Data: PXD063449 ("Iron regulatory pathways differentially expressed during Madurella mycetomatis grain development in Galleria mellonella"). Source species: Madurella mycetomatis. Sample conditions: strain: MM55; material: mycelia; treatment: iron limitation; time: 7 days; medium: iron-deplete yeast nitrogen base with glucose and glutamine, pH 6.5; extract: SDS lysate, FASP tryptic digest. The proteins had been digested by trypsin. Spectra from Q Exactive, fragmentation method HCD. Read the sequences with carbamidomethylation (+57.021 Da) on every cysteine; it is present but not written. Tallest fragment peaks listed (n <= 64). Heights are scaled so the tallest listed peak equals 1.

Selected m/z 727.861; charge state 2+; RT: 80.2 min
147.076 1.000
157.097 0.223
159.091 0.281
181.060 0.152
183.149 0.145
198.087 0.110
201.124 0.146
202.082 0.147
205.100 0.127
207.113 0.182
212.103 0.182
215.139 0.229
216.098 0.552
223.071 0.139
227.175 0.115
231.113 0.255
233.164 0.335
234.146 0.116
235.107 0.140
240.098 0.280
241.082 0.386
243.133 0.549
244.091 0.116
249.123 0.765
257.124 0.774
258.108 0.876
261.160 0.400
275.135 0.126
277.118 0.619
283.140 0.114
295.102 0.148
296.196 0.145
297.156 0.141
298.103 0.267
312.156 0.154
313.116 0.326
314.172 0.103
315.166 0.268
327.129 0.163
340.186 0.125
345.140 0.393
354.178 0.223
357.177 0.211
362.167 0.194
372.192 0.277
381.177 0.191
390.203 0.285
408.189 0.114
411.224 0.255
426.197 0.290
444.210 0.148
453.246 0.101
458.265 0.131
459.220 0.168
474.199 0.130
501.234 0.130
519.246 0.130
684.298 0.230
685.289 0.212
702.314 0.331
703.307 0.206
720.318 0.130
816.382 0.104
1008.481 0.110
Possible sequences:
1. EFLENSIIFSQQ, near certain, 99%
Mods: none
Explained intensity: 43%
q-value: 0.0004
Taxon: Madurella mycetomatis
Termini: one end was not made by the enzyme
Order not shown by the fragments: E1-F2, N5-S6, I7-F9
Peak identities: 147.076 -> y1, 258.108 -> y2-NH3, 257.124 -> y2-H2O, 249.123 -> a2, 277.118 -> b2, 345.140 -> y3-NH3, 702.314 -> b6-H2O, 390.203 -> b3, 372.192 -> b3-H2O, 315.166 -> int NSI, 357.177 -> int LEN, 362.167 -> y3, 444.210 -> int LENS, 297.156 -> int NSI-H2O, 501.234 -> b4-H2O, 720.318 -> b6, 519.246 -> b4, 275.135 -> y2, 816.382 -> b7-NH3